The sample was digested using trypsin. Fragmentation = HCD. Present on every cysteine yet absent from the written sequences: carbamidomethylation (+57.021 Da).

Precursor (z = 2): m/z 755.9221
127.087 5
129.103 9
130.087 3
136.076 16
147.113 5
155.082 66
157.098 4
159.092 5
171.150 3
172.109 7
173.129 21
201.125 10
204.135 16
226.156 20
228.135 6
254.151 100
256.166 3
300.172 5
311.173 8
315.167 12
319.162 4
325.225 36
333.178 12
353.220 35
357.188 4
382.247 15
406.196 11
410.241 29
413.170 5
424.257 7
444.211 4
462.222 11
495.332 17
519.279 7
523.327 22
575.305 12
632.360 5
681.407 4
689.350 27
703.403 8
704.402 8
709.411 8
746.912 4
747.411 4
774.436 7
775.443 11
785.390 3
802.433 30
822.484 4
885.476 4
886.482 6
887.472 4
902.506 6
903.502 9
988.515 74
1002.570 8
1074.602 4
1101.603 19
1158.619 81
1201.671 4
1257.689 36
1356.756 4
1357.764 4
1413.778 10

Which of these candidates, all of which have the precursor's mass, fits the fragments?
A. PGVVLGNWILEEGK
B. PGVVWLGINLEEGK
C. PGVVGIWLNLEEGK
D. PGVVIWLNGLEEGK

Answer: C
b and y ions matched to peaks: 14 for A, 16 for B, 20 for C and 12 for D.

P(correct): 0.99
Interpreted peaks: b3 (254.151); y10 (1158.619); y8 (988.515); b2 (155.082); a4 (325.225); y11 (1257.689); b4 (353.220); y7 (802.433); b5 (410.241); y6 (689.350); b6 (523.327); a3 (226.156); y9 (1101.603); a6 (495.332); y2 (204.135); a5 (382.247); y3-H2O (315.167); y5 (575.305); y3 (333.178); y4 (462.222); y13 (1413.778); y1-H2O (129.103); b7 (709.411); int LN (228.135); y1 (147.113); imm(W) (159.092); a2 (127.087); int IW (300.172); prec-NH3++ (747.411); b8 (822.484); a7 (681.407); y12 13C (1357.764); y4-H2O (444.211); y12 (1356.756); prec-H2O++ (746.912); int GV (157.098); y1-NH3 (130.087); int GVV (256.166)